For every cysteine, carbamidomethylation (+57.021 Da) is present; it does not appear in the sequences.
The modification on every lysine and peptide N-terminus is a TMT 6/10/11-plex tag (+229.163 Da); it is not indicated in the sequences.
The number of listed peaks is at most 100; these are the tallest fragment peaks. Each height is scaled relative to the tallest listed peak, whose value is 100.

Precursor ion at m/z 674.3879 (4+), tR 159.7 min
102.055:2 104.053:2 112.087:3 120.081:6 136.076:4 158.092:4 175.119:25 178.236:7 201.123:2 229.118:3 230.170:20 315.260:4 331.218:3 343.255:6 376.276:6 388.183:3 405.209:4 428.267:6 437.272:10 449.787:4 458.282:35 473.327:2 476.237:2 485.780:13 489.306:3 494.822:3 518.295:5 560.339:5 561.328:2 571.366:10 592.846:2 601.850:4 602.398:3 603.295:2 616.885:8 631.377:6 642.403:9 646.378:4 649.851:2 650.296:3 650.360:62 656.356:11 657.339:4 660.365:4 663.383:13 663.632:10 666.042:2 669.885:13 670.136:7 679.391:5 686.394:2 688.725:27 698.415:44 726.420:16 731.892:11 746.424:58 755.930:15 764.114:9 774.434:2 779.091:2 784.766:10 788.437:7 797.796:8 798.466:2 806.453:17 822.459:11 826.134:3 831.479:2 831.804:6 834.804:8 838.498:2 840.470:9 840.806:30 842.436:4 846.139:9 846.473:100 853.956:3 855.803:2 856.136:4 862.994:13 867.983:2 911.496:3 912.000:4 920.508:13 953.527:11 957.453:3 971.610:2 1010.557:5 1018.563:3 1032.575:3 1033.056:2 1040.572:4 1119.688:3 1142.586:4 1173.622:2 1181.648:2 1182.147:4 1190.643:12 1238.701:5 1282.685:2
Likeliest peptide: LDLAGRDLTDYLMKILTER - high
Modified residues: only the fixed ones; Theoretical neutral mass: 2693.5192 Da; Error: +1.2 ppm; Explained intensity: 64%; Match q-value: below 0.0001; Measured neutral mass: 2693.522 Da
Matched peaks:
175.12,y1
405.21,y3
518.30,y4
631.38,y5
494.82,y6 2+
560.34,y7 2+
616.89,y8 2+
698.42,y9 2+
755.93,y10 2+
806.45,y11 2+
862.99,y12 2+
920.51,y13 2+
666.04,y14 3+
746.42,y17 3+
784.77,y18 3+
343.26,b1
458.28,b2
571.37,b3
642.40,b4
428.27,b6 2+
485.78,b7 2+
592.85,b9 2+
650.36,b10 2+
731.89,b11 2+
788.44,b12 2+
853.96,b13 2+
1032.58,b14 2+
688.73,b14 3+
726.42,b15 3+
764.11,b16 3+
797.80,b17 3+
840.81,b18 3+
158.09,y1-NH3
388.18,y3-NH3
971.61,y6-NH3
911.50,y13-H2O 2+
912.00,y13-NH3 2+
1018.56,y15-NH3 2+
838.50,b6-NH3
953.53,b7-NH3
1282.69,b10-NH3
315.26,a1
669.89,p-H2O 4+
670.14,p-NH3 4+
201.12,internal DL-CO
229.12,internal DL
489.31,internal MK
102.06,immonium E
104.05,immonium M
112.09,immonium R-NH3
136.08,immonium Y
230.17,whole tag

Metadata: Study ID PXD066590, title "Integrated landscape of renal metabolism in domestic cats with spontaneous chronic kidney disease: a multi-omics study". Species: Felis catus. Experimental condition: material: kidney medulla. Digestion: trypsin. Acquired on Orbitrap Fusion Lumos.